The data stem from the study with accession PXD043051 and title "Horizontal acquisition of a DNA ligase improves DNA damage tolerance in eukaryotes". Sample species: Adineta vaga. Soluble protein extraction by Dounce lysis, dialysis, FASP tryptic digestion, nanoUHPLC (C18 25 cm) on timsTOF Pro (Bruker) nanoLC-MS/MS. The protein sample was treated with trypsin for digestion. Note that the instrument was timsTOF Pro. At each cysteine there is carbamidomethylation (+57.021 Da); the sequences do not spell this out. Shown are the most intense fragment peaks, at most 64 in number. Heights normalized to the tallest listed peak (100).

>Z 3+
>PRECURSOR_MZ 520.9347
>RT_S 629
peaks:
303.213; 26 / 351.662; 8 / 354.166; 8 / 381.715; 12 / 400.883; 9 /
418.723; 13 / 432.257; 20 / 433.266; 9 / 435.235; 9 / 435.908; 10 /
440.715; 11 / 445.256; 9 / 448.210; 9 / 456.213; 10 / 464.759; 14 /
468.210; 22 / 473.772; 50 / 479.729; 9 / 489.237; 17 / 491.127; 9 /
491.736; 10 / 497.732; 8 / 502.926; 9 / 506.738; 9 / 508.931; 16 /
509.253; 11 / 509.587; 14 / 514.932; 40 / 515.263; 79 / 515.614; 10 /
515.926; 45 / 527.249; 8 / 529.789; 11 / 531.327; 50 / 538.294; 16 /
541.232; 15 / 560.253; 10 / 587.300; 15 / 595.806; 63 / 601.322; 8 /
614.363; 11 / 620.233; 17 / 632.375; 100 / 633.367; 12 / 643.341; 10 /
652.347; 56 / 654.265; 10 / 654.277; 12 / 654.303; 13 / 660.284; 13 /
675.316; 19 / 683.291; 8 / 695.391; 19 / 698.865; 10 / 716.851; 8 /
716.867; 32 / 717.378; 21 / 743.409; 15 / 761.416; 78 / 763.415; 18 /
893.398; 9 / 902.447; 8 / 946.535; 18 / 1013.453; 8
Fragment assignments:
y2 +KR 303.213
y3 +E 432.257
y4 +V 531.327
y5 +T 632.375
y6 +E 761.416
y7++ +K 445.256
y8 +G 946.535
y8++ 473.772
y9++ +E 538.294
y10++ +S(fo) 595.806
y11++ +L 652.347
y11+++ 435.235
y12++ +E 716.867
y5-H2O 614.363
y6-H2O 743.409
y8-H2O++ 464.759
y10-NH3++ 587.300
y11-H2O++ 643.341
b3-NH3 354.166
b4-H2O 468.210
b6-H2O 654.277
b8-H2O++ 456.213
b9-NH3 1013.453
b9-H2O++ 506.738
parent-H2O+++ 514.932
parent-NH3+++ 515.263
Proposed sequence: QELS(fo)EGKETVEKR (90%)
Modified residues: formylation on S4
Calculated mass: 1559.7791 Da
Precursor mass error: +2.0 ppm
Residues whose order the peaks leave open: K12-R13